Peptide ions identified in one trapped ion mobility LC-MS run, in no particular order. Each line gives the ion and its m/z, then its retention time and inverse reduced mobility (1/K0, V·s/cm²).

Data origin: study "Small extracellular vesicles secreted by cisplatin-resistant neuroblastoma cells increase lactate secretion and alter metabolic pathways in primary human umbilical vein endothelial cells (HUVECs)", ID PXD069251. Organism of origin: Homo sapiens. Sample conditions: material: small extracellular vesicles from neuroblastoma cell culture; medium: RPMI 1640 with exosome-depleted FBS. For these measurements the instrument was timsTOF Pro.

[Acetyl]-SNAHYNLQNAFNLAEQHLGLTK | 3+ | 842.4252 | 46.2 min | 1.028
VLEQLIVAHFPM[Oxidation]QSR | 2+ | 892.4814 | 37.3 min | 1.156
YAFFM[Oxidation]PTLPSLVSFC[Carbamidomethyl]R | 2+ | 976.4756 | 55.8 min | 1.144
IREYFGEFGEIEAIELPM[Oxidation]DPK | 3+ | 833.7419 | 46.9 min | 0.955
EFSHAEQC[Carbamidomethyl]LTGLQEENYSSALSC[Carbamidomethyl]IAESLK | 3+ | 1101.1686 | 49.9 min | 1.124
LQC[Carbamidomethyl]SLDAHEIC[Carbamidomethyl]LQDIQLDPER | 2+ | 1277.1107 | 40.4 min | 1.312
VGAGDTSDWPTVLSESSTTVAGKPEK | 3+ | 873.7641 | 35.2 min | 1.090
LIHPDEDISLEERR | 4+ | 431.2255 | 22.1 min | 0.770
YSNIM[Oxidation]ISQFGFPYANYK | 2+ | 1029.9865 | 44.6 min | 1.170
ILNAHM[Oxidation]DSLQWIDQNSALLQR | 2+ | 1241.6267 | 40.7 min | 1.293
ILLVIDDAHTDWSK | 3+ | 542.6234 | 37.4 min | 0.833
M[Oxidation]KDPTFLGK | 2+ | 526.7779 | 14.8 min | 0.863
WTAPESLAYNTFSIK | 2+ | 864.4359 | 43.6 min | 1.108
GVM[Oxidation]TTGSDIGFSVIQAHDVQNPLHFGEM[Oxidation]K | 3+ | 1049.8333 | 40.6 min | 1.109
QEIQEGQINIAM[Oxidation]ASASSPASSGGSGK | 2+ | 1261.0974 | 26.3 min | 1.245
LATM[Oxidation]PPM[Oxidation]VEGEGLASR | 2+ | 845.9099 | 25.1 min | 1.063
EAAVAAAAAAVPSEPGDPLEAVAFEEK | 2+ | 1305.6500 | 46.6 min | 1.329
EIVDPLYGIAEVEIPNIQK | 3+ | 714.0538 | 54.8 min | 0.984
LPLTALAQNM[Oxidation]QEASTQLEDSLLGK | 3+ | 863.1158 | 51.0 min | 1.067
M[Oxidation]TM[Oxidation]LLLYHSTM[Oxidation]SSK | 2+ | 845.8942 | 20.7 min | 1.140
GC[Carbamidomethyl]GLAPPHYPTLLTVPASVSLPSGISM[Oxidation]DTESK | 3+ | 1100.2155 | 47.6 min | 1.087
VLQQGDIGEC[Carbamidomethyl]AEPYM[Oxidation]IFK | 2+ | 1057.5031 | 38.9 min | 1.185
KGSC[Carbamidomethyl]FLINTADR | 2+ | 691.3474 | 20.6 min | 0.969
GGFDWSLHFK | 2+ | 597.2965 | 37.1 min | 0.919
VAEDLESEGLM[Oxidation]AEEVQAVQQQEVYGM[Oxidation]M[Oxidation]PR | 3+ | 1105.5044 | 38.5 min | 1.219
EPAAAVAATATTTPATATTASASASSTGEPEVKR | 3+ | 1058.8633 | 23.2 min | 1.236
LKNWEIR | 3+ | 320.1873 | 16.3 min | 0.683
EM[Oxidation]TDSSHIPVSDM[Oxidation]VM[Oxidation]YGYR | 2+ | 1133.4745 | 24.9 min | 1.173
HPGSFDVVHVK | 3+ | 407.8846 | 16.1 min | 0.743
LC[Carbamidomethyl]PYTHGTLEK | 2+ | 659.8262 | 14.1 min | 0.960
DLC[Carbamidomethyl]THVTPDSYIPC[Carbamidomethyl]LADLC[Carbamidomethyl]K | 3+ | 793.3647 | 45.2 min | 0.929
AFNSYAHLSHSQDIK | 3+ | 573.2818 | 16.7 min | 0.849
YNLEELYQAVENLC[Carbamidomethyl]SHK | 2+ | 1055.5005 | 51.7 min | 1.281
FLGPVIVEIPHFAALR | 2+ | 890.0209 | 51.3 min | 1.193
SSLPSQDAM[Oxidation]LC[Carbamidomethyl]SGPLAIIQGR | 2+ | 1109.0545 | 44.0 min | 1.215
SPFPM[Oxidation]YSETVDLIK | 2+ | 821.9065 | 40.9 min | 1.090
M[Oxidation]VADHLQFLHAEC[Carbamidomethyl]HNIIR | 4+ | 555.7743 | 27.9 min | 0.819
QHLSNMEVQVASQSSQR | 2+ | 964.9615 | 17.6 min | 1.119
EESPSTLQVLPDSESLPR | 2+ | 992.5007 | 37.4 min | 1.155
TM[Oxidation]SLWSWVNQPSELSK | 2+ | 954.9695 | 45.6 min | 1.128
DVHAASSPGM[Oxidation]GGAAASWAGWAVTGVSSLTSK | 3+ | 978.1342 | 48.6 min | 1.040
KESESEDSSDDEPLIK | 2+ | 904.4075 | 15.5 min | 1.068
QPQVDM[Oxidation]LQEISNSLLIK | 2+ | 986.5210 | 47.2 min | 1.175
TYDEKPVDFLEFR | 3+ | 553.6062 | 38.8 min | 0.823
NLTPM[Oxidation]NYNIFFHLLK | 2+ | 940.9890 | 48.8 min | 1.153
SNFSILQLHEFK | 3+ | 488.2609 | 36.8 min | 0.798
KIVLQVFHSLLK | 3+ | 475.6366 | 35.7 min | 0.801
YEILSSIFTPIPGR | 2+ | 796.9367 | 50.6 min | 1.045
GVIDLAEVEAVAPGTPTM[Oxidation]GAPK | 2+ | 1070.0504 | 42.4 min | 1.275
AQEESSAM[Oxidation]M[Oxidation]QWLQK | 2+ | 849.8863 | 20.8 min | 1.047
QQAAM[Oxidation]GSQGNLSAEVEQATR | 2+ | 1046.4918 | 24.8 min | 1.157